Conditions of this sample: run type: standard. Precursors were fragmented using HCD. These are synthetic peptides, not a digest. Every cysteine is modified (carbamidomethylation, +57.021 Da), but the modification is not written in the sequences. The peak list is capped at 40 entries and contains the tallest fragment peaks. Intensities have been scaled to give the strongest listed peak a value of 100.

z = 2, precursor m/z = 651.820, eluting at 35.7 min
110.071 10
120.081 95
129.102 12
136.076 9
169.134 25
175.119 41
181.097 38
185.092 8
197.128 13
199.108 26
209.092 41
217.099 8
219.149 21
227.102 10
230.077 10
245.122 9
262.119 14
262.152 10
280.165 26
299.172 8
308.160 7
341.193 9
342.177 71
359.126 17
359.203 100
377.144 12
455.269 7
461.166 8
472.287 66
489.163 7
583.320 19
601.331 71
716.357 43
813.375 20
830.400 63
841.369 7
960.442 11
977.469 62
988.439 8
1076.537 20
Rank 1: EPVFNDELPSR
P(correct): 0.99
Close rivals: none close
Matched intensity: 82% | Residues the ladder does not order: E1-P2
Fragment annotation: 120.081 [imm. F]; 169.134 [PV-CO internal]; 175.119 [y1+]; 185.092 [PS internal]; 197.128 [PV internal]; 199.108 [a2+]; 209.092 [b2-H2O+]; 227.102 [b2+]; 230.077 [ND internal]; 245.122 [y2-NH3+]; 262.119 [FN internal]; 262.152 [y2+]; 308.160 [b3-H2O+]; 341.193 [y3-H2O+]; 342.177 [y3-NH3+]; 359.203 [y3+]; 377.144 [FND internal]; 472.287 [y4+]; 583.320 [y5-H2O+]; 601.331 [y5+]; 716.357 [y6+]; 813.375 [y7-NH3+]; 830.400 [y7+]; 960.442 [y8-NH3+]; 977.469 [y8+]; 1076.537 [y9+]